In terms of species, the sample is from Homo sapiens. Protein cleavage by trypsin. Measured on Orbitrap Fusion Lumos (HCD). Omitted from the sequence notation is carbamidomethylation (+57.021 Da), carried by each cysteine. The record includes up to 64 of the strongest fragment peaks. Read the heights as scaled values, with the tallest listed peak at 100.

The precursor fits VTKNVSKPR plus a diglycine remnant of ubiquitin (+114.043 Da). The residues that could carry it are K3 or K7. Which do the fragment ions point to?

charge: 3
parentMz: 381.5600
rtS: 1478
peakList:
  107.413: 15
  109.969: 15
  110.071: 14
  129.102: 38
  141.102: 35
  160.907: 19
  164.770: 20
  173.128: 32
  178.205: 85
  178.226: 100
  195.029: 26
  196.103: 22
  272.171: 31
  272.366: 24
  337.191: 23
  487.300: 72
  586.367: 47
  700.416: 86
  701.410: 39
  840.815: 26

Putting the modification on K3 matches y4 at 487.300 and y5 at 586.367; putting it on K7 does not. Site = K3; peptide = VTK[GG]NVSKPR.

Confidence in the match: 99%
Annotation: y2 = 272.171, y4 = 487.300, y5 = 586.367, y6 = 700.416, a2 = 173.128